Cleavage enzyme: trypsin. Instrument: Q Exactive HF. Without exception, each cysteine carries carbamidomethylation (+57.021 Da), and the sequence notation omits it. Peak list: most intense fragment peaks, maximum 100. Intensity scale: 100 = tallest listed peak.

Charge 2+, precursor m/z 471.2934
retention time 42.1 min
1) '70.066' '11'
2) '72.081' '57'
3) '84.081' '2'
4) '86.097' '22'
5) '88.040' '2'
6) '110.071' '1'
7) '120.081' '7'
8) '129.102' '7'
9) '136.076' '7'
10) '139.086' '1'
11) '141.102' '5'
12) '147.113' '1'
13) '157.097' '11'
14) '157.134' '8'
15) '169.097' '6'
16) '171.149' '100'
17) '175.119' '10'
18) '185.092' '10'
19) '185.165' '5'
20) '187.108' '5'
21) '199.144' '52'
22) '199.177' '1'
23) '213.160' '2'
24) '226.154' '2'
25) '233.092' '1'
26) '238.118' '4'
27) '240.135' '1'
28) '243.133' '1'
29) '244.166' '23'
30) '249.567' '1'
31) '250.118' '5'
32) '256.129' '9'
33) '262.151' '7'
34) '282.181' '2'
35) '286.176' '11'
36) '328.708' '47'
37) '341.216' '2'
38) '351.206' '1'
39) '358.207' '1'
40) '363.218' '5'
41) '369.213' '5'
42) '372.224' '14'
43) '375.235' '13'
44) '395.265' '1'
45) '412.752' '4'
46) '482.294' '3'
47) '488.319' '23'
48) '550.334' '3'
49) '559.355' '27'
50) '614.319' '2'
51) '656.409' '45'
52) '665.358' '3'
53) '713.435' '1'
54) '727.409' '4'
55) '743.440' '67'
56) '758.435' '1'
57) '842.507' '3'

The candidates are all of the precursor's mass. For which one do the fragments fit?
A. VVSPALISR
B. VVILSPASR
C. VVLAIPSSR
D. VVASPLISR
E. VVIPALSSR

A.

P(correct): 0.99
Ion assignments:
175.119,y1+ +R
262.151,y2+ +S
375.235,y3+ +I
488.319,y4+ +L
559.355,y5+ +A
656.409,y6+ +P
328.708,y6++
743.440,y7+ +S
372.224,y7++
842.507,y8+ +V
199.144,b2+ +VV
286.176,b3+ +S
358.207,y3-NH3+
363.218,y7-H2O++
412.752,y8-H2O++
171.149,a2+
141.102,int. PA-CO
157.097,int. SP-CO
169.097,int. PA
185.092,int. SP
187.108,int. VS
238.118,int. SPA-H2O
256.129,int. SPA
282.181,int. PAL
369.213,int. SPAL
395.265,int. PALI
482.294,int. PALIS
70.066,imm. P
72.081,imm. V
86.097,imm. L/I